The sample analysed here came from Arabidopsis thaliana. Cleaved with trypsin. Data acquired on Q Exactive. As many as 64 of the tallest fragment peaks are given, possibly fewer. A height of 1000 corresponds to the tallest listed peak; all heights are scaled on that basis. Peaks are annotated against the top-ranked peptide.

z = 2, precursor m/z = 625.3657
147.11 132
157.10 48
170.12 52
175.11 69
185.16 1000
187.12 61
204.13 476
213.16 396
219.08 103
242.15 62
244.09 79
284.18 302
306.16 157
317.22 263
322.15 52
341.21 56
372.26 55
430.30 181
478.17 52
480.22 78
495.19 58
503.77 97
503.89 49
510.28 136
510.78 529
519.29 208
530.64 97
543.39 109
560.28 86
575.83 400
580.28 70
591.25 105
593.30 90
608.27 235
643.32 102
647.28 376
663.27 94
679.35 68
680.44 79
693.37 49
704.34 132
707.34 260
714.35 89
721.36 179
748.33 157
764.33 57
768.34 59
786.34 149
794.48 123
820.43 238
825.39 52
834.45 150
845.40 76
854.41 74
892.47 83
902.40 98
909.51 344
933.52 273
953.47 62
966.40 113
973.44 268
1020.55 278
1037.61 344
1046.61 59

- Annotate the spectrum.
  147.11 -> y1, 185.16 -> a2, 204.13 -> y2, 213.16 -> b2, 242.15 -> int(IQ), 244.09 -> int(QD), 317.22 -> y3, 341.21 -> b3, 430.30 -> y4, 480.22 -> int(DNHI), 495.19 -> int(QDNH), 510.28 -> y9-H2O++, 510.78 -> y9-NH3++, 519.29 -> y9++, 543.39 -> y5, 575.83 -> y10++, 679.35 -> a6, 680.44 -> y6, 707.34 -> b6, 794.48 -> y7, 820.43 -> b7, 909.51 -> y8, 933.52 -> b8, 1020.55 -> y9-NH3, 1046.61 -> b9

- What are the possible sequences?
  VIQDNHIIIGK
Confidence: confident, 99%

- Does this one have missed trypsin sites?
  No.